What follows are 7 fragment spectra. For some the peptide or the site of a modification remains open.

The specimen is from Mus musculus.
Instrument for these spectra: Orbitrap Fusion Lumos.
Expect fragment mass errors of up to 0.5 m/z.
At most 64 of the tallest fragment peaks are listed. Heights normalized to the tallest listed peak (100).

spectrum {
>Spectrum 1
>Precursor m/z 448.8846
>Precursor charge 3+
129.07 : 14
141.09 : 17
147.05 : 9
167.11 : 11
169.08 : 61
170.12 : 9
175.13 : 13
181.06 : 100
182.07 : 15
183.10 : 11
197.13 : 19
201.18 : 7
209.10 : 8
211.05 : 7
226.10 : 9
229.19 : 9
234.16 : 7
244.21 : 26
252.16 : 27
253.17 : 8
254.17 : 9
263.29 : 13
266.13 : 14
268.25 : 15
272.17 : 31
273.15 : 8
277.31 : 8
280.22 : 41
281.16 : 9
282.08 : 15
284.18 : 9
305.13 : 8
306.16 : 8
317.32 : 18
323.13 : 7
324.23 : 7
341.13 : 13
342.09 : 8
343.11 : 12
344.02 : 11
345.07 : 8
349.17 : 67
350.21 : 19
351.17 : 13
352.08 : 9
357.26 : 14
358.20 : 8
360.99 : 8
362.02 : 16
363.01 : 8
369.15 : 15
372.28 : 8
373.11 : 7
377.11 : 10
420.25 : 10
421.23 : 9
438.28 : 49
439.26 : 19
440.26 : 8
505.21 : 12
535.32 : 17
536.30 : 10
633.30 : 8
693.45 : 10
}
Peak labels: 175.13 y1, 272.17 y2, 633.30 y5, 229.19 b2, 357.26 b3, 254.17 y2-H2O, 438.28 y4-H3PO4, 201.18 a2, 535.32 y5-H3PO4 or b5-H2O, 693.45 y7-H3PO4 or b7-H2O
Candidates, best first:
#1 LDQPVSAPPS[Phospho]PR selected as M+1 | high, 90%
#2 LDQPVS[Phospho]APPSPR selected as M+1 | very low, 10%
PTMs: phosphorylation on S10
Observed mass: 1343.632 Da (M+1 peak)

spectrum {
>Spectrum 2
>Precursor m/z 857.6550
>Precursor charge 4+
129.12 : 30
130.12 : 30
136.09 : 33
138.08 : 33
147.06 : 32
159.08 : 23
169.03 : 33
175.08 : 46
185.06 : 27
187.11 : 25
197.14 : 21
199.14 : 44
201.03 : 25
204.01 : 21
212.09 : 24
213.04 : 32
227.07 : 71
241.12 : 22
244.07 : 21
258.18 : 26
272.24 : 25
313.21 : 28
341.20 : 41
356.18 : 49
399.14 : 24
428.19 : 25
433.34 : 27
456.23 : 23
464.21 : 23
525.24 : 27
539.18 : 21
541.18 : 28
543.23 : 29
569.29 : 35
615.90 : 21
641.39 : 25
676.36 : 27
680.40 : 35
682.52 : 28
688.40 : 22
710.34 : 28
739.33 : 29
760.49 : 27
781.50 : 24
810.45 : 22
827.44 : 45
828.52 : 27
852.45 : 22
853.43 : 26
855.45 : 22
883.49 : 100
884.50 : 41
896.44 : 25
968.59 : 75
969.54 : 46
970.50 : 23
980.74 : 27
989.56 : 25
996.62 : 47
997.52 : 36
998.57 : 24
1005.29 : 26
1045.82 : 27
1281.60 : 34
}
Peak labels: none
Candidates, best first: no reliable match
Observed mass: 3426.591 Da

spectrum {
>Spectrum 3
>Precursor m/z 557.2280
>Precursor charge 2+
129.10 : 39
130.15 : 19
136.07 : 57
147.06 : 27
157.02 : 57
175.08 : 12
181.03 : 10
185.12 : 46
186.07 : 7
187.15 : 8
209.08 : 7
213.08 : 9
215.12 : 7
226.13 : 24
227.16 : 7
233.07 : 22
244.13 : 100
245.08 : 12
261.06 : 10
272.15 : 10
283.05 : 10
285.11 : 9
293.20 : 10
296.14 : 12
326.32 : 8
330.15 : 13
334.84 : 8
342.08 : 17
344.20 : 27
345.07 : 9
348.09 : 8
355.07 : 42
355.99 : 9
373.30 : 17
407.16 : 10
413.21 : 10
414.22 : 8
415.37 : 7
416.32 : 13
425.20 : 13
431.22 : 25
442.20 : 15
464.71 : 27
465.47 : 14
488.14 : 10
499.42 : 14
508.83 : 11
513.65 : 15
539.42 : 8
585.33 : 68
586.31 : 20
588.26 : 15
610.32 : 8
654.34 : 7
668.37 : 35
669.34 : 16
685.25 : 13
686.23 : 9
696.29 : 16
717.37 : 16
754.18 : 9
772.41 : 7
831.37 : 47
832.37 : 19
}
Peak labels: 147.06 y1, 244.13 y2, 373.30 y3, 488.14 y4, 585.33 y5, 293.20 y5(2+), 185.12 b2, 348.09 b3, 129.10 y1-H2O, 226.13 y2-H2O, 668.37 y6-H3PO4, 831.37 y7-H3PO4, 330.15 b3-H2O, 431.22 b4-H3PO4, 772.41 b7-H3PO4, 157.02 a2, 136.07 immonium Y, 586.31 y5 13C, 669.34 y6-H3PO4 13C, 832.37 y7-H3PO4 13C
Candidates, best first:
#1 SPYT[Phospho]PDEPK | very high, 99%
PTMs: phosphorylation on T4
Precursor mass error: -1.1 ppm
Observed mass: 1112.441 Da

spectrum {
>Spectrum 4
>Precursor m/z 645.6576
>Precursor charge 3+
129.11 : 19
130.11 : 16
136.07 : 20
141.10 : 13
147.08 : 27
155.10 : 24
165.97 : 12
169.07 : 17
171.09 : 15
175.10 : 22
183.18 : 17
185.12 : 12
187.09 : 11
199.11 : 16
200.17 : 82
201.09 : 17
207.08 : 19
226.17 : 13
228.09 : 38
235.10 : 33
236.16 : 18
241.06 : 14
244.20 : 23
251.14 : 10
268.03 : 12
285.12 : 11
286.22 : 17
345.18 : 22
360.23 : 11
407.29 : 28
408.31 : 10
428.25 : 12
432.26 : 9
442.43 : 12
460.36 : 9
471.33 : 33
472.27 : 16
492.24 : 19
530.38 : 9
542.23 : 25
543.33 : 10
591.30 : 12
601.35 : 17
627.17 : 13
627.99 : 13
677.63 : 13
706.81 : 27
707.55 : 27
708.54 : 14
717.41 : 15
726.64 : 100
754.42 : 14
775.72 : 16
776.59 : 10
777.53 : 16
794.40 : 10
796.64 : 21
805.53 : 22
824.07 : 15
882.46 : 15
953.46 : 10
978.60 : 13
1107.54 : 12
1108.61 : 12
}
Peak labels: 147.08 y1, 345.18 y3, 775.72 y14(2+), 228.09 b2, 285.12 b3, 129.11 y1-H2O, 428.25 y4-H3PO4, 978.60 y9-H3PO4, 268.03 b3-NH3, 200.17 a2
Candidates, best first:
#1 NLGTPTSSTPRPSIT[Phospho]PTK | moderate, 80%
#2 something unlisted | very low, 20%
Observed mass: 1933.951 Da

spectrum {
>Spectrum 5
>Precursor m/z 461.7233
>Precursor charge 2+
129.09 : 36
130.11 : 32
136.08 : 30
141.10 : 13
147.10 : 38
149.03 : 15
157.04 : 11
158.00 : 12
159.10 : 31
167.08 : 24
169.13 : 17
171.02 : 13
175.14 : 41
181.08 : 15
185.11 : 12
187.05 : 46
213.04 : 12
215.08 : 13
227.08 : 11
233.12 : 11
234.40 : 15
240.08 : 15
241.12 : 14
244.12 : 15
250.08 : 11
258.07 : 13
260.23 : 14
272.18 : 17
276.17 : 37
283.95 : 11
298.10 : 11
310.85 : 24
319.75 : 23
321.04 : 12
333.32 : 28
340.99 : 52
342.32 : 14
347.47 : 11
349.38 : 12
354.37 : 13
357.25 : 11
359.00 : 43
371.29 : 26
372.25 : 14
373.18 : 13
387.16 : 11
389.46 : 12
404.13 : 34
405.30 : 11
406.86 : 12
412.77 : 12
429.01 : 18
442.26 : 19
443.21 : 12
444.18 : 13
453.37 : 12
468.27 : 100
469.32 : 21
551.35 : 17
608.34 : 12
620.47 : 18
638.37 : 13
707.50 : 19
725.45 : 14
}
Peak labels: 175.14 y1, 371.29 y3, 468.27 y4, 187.05 b2, 638.37 y6-H3PO4, 725.45 y7-H3PO4, 169.13 b2-H2O, 357.25 b4-H3PO4, 159.10 a2, 551.35 y5-H3PO4 or b6-H3PO4, 469.32 y4 13C
Candidates, best first:
#1 VSST[Phospho]PPVR | high, 85%
#2 VSS[Phospho]TPPVR | very low, 15%
PTMs: phosphorylation on T4
Precursor mass error: -0.1 ppm
Observed mass: 921.432 Da

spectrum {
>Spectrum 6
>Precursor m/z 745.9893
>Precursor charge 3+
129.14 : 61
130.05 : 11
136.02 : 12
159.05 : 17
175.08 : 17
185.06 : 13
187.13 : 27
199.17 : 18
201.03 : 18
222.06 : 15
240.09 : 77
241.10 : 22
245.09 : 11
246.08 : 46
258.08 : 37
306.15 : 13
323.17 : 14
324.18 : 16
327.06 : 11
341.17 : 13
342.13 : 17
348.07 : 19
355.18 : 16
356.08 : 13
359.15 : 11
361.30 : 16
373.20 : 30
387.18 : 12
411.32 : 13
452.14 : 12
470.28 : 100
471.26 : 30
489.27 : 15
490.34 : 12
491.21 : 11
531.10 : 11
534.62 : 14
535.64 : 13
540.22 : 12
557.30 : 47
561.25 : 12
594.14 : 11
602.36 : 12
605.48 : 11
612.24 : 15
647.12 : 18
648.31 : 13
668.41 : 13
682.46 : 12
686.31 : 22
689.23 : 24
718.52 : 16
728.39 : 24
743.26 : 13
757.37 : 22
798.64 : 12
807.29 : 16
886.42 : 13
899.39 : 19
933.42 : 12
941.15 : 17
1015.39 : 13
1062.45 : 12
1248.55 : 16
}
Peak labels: 373.20 y3, 187.13 y3(2+), 470.28 y4, 557.30 y5, 686.31 y6, 757.37 y7, 886.42 y8, 1015.39 y9, 807.29 y14(2+), 258.08 b2, 359.15 b3, 489.27 b8(2+), 129.14 y1-H2O, 355.18 y3-H2O, 540.22 y5-NH3, 941.15 y17-H3PO4(2+), 240.09 b2-H2O, 341.17 b3-H2O, 342.13 b3-NH3, 602.36 b10-H2O(2+), 471.26 y4 13C
Candidates, best first:
#1 EKTPS[Phospho]PKEEDEEAESPPEK | moderate, 80%
#2 EKT[Phospho]PSPKEEDEEAESPPEK | very low, 15%
Observed mass: 2234.946 Da

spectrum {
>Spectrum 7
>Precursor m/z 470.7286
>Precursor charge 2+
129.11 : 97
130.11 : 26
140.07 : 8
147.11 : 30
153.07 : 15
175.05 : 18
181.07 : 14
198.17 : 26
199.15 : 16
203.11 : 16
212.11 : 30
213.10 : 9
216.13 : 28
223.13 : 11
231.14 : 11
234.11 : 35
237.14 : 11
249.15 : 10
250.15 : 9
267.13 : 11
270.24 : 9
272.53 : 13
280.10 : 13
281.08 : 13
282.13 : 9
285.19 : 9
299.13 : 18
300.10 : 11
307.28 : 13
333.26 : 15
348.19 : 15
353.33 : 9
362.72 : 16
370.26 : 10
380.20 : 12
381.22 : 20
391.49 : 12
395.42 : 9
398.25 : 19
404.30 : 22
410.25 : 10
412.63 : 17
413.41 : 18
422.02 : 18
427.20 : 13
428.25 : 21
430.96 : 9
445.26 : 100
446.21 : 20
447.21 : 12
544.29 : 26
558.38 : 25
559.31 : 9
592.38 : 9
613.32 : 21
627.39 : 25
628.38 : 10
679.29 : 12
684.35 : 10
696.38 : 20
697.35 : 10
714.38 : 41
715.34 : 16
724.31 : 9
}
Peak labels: 147.11 y1, 234.11 y2, 348.19 y3, 445.26 y4, 558.38 y5, 216.13 b2, 129.11 y1-H2O, 427.20 y4-H2O, 428.25 y4-NH3, 627.39 y6-H3PO4, 714.38 y7-H3PO4, 198.17 b2-H2O, 285.19 b3-H3PO4, 398.25 b4-H3PO4, 696.38 b7-H3PO4, 446.21 y4 13C, 559.31 y5 13C, 628.38 y6-H3PO4 13C, 697.35 b7-H3PO4 13C, 715.34 y7-H3PO4 13C
Candidates, best first:
#1 KSS[Phospho]LPNSK | moderate, 70%
#2 KS[Phospho]SLPNSK | very low, 25%
Observed mass: 939.443 Da